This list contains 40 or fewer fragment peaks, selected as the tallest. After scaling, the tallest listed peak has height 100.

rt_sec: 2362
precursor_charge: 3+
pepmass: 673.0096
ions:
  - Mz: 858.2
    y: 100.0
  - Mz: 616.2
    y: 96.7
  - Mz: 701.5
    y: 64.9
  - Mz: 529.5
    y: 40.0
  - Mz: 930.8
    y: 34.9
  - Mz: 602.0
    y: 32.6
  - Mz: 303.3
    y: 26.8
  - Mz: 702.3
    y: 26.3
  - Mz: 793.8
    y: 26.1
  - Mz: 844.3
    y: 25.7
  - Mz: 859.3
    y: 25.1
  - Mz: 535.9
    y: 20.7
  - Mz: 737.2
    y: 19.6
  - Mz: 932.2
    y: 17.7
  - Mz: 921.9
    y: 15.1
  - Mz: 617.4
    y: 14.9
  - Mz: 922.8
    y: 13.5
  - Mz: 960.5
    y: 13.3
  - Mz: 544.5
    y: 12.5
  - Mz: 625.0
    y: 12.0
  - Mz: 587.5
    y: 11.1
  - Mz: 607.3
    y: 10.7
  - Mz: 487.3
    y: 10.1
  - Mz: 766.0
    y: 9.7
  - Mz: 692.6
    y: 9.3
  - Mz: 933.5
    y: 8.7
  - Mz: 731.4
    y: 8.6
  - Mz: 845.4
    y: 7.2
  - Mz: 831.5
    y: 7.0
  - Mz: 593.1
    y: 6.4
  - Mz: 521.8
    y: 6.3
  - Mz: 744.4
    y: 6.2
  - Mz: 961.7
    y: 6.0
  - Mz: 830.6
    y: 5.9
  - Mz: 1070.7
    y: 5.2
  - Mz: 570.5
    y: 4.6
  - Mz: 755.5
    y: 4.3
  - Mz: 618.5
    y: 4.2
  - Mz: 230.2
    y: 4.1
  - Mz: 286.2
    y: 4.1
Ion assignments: y(2) = 303.3, y(6) = 731.4, y(7) = 844.3, y(9)++ = 529.5, y(13)++ = 766.0, y(14)++ = 830.6, b(2) = 487.3, b(4) = 744.4, b(5) = 831.5, b(6) = 960.5, b(8)++ = 587.5, b(11)++ = 737.2, b(12)++ = 793.8, b(13)++ = 858.2, b(14)++ = 921.9, y(2)-NH3 = 286.2, y(5) or b(3) = 616.2, y(12)++ or b(10)++ = 701.5, y(7) 13C = 845.4, b(6) 13C = 961.7
Plausible peptides:
#1 (+229.16)-QEEQSEGRIDALEQR (confident)
Mods: a TMT 6/10/11-plex tag on the N-terminus
Molecular formula: C79[13C]4H138N25[15N]O32
Precursor mass error: -0.3 ppm
Neutral mass: 2016.007 Da

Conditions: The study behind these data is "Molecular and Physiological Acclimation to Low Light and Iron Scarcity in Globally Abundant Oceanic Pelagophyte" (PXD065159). Taxonomy: Pelagomonas calceolata. Recorded for this sample: strain: CCMP1756; material: cells; medium: Aquil synthetic seawater; mixed conditions: iron replete, deplete and resupply at high and low light, day and night, plus pooled reference; fraction: 4. The peptides come from proteins digested with trypsin. Instrument and fragmentation method: LTQ Orbitrap Velos, CID. Fragment masses are of low resolution, good to about 0.5 m/z.